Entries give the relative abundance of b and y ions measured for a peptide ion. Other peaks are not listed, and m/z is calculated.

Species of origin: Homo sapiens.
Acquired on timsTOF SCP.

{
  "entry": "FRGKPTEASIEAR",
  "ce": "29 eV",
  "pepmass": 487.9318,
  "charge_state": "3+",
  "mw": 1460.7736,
  "ions": [[246.156,59,"y2+"],[361.198,52,"b3+"],[375.199,50,"y3+"],[408.722,55,"b7++"],[444.240,74,"b8++"],[488.283,43,"y4+"],[489.293,44,"b4+"],[575.315,79,"y5+"],[586.346,69,"b5+"],[608.820,95,"b11++"],[646.352,100,"y6+"],[687.394,57,"b6+"],[775.394,70,"y7+"],[876.442,35,"y8+"],[974.505,62,"b9+"]]
}

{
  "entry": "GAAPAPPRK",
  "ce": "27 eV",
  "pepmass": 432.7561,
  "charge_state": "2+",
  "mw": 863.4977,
  "ions": [[297.156,51,"b4+"],[400.267,59,"y3+"],[497.319,100,"y4+"],[568.357,49,"y5+"],[665.409,50,"y6+"],[736.446,31,"y7+"]]
}

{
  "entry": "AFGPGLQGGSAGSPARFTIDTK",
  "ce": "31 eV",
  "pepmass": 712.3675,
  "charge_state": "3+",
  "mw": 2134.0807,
  "ions": [[248.160,99,"y2+"],[276.134,84,"b3+"],[430.208,38,"b5+"],[476.271,62,"y4+"],[524.793,70,"y9++"],[543.293,36,"b6+"],[577.319,31,"y5+"],[596.820,89,"y11++"],[632.338,64,"y12++"],[671.351,70,"b7+"],[706.357,83,"b16++"],[732.876,67,"y15++"],[796.905,88,"y16++"],[853.447,70,"y17++"],[872.426,46,"b10+"],[881.958,100,"y18++"],[930.484,58,"y19++"],[944.471,79,"b20++"],[958.995,50,"y20++"],[1192.632,22,"y11+"]]
}

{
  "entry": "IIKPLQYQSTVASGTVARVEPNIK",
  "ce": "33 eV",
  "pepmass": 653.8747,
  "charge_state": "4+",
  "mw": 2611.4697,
  "ions": [[227.175,72,"b2+"],[260.197,42,"y2+"],[355.270,44,"b3+"],[374.240,100,"y3+"],[428.768,86,"b7++"],[463.775,49,"y8++"],[471.293,44,"y4+"],[492.797,57,"b8++"],[565.407,37,"b5+"],[586.837,50,"b10++"],[592.343,80,"y11++"],[600.335,56,"y5+"],[635.859,72,"y12++"],[636.372,30,"b11++"],[671.378,47,"y13++"],[671.890,61,"b12++"],[693.466,50,"b6+"],[720.912,85,"y14++"],[771.436,21,"y15++"],[814.952,54,"y16++"],[856.529,45,"b7+"],[878.981,37,"y17++"],[984.588,21,"b8+"],[1071.599,27,"b20++"],[1071.620,40,"b9+"],[1126.658,37,"y10+"],[1172.667,10,"b10+"],[1183.679,31,"y11+"],[1341.749,22,"y13+"]]
}

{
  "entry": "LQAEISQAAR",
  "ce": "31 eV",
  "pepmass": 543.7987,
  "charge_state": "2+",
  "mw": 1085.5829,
  "ions": [[242.150,13,"b2+"],[313.187,24,"b3+"],[317.193,25,"y3+"],[442.230,8,"b4+"],[445.252,16,"y4+"],[532.284,58,"y5+"],[642.346,25,"b6+"],[645.368,38,"y6+"],[774.410,35,"y7+"],[845.448,100,"y8+"],[973.506,8,"y9+"]]
}

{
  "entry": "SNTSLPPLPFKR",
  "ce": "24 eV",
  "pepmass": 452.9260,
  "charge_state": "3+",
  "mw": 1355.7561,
  "ions": [[274.171,76,"y4++"],[427.766,100,"y7++"],[450.282,80,"y3+"],[484.308,62,"y8++"],[503.246,39,"b5+"],[527.824,79,"y9++"],[547.335,60,"y4+"],[660.419,74,"y5+"],[757.472,65,"y6+"],[854.525,65,"y7+"]]
}

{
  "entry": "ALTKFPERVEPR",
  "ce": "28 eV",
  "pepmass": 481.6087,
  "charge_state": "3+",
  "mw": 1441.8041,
  "ions": [[272.172,75,"y2+"],[286.176,54,"b3+"],[441.743,40,"y7++"],[515.277,100,"y8++"],[521.806,36,"b9++"],[579.325,66,"y9++"],[586.327,43,"b10++"],[629.849,51,"y10++"],[634.854,37,"b11++"],[882.479,4,"y7+"]]
}

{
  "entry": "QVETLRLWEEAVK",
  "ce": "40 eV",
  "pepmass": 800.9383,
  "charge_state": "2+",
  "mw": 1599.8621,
  "ions": [[317.218,56,"y3+"],[357.177,100,"b3+"],[446.261,50,"y4+"],[458.225,39,"b4+"],[575.304,54,"y5+"],[727.410,35,"b6+"],[761.383,75,"y6+"],[1026.573,14,"b8+"],[1030.568,24,"y8+"],[1155.616,40,"b9+"],[1284.658,36,"b10+"]]
}

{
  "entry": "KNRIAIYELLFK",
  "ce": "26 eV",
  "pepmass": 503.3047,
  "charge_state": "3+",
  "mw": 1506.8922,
  "ions": [[294.181,24,"y2+"],[399.246,100,"b3+"],[407.265,38,"y3+"],[551.324,95,"b9++"],[583.367,55,"b5+"],[690.406,35,"y11++"],[696.452,23,"b6+"]]
}

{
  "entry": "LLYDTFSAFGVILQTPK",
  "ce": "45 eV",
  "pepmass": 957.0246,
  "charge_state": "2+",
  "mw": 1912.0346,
  "ions": [[244.166,50,"y2+"],[345.213,59,"y3+"],[390.239,40,"b3+"],[473.272,45,"y4+"],[505.266,48,"b4+"],[586.356,47,"y5+"],[606.313,76,"b5+"],[699.440,58,"y6+"],[753.382,12,"b6+"],[798.508,21,"y7+"],[840.414,29,"b7+"],[855.530,100,"y8+"],[911.451,24,"b8+"],[1002.598,33,"y9+"],[1058.519,19,"b9+"],[1073.635,34,"y10+"],[1160.667,34,"y11+"],[1214.609,18,"b11+"],[1307.736,15,"y12+"],[1327.693,17,"b12+"],[1408.783,4,"y13+"]]
}

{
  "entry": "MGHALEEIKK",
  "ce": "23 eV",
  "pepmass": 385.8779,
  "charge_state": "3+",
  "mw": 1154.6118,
  "ions": [[326.128,85,"b3+"],[397.165,100,"b4+"],[441.213,70,"b8++"],[510.249,62,"b5+"],[517.334,71,"y4+"]]
}

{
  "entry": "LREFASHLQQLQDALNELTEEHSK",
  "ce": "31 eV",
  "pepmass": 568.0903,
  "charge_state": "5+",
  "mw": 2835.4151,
  "ions": [[365.672,75,"y6++"],[371.204,65,"y3+"],[399.235,72,"b3+"],[421.219,62,"b7++"],[477.761,70,"b8++"],[500.246,51,"y4+"],[541.791,68,"b9++"],[543.757,68,"y9++"],[546.303,74,"b4+"],[605.820,100,"b10++"],[629.289,56,"y5+"],[662.362,71,"b11++"],[704.373,55,"b6+"],[726.391,35,"b12++"],[730.337,65,"y6+"],[783.905,68,"b13++"],[819.423,66,"b14++"],[841.432,32,"b7+"],[843.421,54,"y7+"],[954.516,34,"b8+"],[972.463,42,"y8+"],[1086.506,39,"y9+"]]
}